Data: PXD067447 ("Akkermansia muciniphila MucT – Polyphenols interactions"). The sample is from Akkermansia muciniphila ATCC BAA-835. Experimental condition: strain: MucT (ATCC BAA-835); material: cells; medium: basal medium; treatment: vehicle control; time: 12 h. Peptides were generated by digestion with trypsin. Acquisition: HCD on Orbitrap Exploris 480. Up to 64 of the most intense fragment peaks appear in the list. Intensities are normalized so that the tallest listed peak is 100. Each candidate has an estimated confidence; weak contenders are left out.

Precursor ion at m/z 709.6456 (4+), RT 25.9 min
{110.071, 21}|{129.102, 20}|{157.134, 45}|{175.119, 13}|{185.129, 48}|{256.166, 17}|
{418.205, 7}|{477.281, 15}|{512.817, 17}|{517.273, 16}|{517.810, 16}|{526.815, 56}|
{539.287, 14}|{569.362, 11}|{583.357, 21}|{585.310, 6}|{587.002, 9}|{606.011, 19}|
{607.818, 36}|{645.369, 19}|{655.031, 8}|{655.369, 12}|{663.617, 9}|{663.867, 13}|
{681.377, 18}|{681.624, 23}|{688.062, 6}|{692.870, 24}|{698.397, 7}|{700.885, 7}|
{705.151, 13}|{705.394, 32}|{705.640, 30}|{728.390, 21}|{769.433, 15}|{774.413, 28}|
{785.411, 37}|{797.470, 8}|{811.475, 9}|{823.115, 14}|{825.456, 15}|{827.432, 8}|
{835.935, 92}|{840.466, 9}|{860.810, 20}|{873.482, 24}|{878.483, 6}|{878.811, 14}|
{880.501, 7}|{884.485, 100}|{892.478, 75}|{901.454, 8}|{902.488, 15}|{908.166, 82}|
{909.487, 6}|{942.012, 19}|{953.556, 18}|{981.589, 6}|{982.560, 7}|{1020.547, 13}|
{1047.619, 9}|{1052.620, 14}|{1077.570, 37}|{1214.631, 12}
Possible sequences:
* IAALQRGDKVITNAGLHGFVEKVNER (0.99)
Modifications: none
Precursor mass error: +0.6 ppm
Intensity explained: 86%
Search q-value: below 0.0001
Species: Akkermansia muciniphila
Residues the ladder does not order: Q5-D8, G15-L16, N24-E25
Peaks accounted for:
110.071: immonium H
157.134: a2
175.119: y1
185.129: b2
256.166: b3
418.205: y3
477.281: b9++
517.273: y4
517.810: b10-H2O++
526.815: b10++
539.287: y9++
583.357: b11++
587.002: b17+++
606.011: b18+++
607.818: y10++
645.369: y5
655.031: b19+++
655.369: b19+++ 13C
663.617: y24++++
663.867: y24++++ 13C
681.377: y25++++
681.624: y25++++ 13C
688.062: b20+++
692.870: y12++
705.394: parent-NH3++++
705.640: parent-NH3++++ 13C
728.390: y13++
774.413: y6
785.411: y14++
811.475: b16++
823.115: y22+++
825.456: b8
835.935: y15++
860.810: y23+++
873.482: y7
884.485: y24+++
892.478: y16++
908.166: y25+++
942.012: y17++
953.556: b9
1020.547: y8
1052.620: b10
1077.570: y9
1214.631: y10